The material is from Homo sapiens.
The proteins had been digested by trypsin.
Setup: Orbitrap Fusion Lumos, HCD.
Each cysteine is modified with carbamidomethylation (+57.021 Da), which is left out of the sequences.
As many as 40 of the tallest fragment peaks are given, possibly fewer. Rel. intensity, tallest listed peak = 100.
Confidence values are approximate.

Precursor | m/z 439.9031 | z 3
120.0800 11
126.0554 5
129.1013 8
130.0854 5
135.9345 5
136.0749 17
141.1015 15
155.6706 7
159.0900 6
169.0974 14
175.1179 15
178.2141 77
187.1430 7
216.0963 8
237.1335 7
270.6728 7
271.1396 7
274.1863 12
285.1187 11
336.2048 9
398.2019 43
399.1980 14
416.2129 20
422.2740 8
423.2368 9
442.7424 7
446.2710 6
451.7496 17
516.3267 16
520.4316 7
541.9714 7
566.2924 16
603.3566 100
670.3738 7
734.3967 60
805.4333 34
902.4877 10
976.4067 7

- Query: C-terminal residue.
  R (arginine).

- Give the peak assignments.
  y1 175.12
y2 274.19
y3 516.33
y4 603.36
y5 734.40
y6 805.43
y7 902.49
y7^2+ 451.75
b2 216.10
b4 416.21
y7-H2O^2+ 442.74
b3-H2O 285.12
b4-H2O 398.20
b6-H2O 566.29
int. PA-CO 141.10
int. PA 169.10

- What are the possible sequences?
  QSSLPAMSK[+114.0429]VR
P(correct): 99%
Runners-up: none in contention

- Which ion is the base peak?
  m/z 603.3566 corresponds to y4, i.e. the last 4 residues (SKVR), charge 1+.

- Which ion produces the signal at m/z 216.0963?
  The ion observed at m/z 216.0963 is b2. It represents the first 2 residues (QS), charge 1+.

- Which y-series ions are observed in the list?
  y1, y2, y3, y4, y5, y6 and y7.

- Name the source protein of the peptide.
  Protein wntless homolog (WLS, Q5T9L3), residues 411 to 421.